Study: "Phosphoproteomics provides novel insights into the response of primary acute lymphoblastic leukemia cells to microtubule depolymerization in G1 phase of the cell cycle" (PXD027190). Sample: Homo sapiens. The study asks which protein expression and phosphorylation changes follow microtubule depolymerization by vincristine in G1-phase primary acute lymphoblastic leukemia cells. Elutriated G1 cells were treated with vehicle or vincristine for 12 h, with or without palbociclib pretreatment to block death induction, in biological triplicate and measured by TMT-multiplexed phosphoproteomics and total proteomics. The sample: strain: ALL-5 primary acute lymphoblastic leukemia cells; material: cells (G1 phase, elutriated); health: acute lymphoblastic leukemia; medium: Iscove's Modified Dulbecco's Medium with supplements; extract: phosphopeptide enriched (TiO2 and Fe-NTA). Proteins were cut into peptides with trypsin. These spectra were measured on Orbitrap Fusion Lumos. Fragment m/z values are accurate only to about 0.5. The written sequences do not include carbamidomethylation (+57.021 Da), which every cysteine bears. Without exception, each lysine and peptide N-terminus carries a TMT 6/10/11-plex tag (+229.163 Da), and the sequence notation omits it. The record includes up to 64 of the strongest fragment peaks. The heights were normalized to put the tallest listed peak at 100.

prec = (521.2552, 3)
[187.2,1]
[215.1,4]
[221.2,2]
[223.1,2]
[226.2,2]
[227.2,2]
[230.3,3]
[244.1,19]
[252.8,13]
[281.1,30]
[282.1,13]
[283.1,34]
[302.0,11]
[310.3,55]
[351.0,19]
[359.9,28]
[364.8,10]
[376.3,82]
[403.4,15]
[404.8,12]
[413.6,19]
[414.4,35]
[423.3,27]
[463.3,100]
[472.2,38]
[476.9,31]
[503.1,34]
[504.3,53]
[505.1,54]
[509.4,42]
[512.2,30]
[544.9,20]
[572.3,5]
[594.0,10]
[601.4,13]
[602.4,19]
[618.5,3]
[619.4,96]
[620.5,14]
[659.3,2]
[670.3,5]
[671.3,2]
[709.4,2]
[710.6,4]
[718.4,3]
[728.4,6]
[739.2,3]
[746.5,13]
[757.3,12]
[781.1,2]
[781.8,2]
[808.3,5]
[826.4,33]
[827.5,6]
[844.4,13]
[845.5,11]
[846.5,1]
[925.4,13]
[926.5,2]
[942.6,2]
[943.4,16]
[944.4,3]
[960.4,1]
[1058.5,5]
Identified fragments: y1 = 376.3, y2 = 504.3, y2^2 = 252.8, y3 = 619.4, y3^2 = 310.3, y4 = 718.4, y4^2 = 359.9, y5^2 = 403.4, b4 = 670.3, b5 = 757.3, b6 = 844.4, b7 = 943.4, b7^2 = 472.2, b8 = 1058.5, b9^2 = 594.0, y3-H2O = 601.4, y3-NH3 = 602.4, b4-H3PO4 = 572.3, b5-H3PO4 = 659.3, b5-H2O = 739.2, b6-H2O^2 = 413.6, b7-H2O = 925.4, b7-H2O^2 = 463.3, b8-H3PO4 = 960.4, b9-H3PO4^2 = 544.9, y3 isotope = 620.5, b4 isotope = 671.3, b7-H2O isotope = 926.5, b7 isotope = 944.4
Likeliest peptide: SGS(+79.97)ESSVDQK
Est. probability: 80%
Could also be: S(+79.97)GSESSVDQK [15%]
Protein: Serine/arginine repetitive matrix protein 2 (SRRM2, Q9UQ35)